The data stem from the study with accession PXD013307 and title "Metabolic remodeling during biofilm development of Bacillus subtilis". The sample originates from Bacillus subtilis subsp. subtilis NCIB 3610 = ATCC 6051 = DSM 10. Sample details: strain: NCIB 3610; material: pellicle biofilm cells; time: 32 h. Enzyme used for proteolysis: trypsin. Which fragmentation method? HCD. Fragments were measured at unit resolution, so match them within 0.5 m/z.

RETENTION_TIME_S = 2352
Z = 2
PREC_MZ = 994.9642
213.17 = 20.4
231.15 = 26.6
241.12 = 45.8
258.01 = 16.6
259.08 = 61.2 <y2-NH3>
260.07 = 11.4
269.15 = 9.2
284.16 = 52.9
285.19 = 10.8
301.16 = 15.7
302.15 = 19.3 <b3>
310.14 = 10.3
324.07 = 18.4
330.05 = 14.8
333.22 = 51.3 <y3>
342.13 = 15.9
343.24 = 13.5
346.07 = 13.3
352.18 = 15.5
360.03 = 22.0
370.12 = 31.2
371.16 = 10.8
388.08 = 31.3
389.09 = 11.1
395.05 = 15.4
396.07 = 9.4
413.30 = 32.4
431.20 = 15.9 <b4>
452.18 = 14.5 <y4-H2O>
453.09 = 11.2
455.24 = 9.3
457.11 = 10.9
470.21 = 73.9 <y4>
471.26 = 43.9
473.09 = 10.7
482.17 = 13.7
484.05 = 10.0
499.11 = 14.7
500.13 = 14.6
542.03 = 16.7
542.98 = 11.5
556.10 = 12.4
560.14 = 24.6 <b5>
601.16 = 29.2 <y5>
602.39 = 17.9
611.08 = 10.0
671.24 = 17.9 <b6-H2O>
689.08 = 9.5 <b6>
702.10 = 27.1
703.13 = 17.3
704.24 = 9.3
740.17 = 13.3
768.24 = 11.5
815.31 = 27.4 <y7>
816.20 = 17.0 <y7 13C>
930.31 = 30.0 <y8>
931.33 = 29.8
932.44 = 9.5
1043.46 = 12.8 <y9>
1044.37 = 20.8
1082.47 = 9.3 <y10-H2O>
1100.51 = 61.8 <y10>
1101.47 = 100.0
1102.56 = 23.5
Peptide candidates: {"ATEEEESLGLDLTMHGEK": 0.99}
Modifications: none | Calculated monoisotopic mass: 1987.9045 Da | Precursor mass error: +4.7 ppm | Explained intensity: 33% | Cleavages seen: 11 of 17 | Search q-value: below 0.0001 | Source protein: Ammonium transporter (nrgA, Q07429) | Residues: 381-398 | Neutral mass: 1987.914 Da | Residues whose order the peaks leave open: A1-E3, S7-L8, L12-T13, G16-K18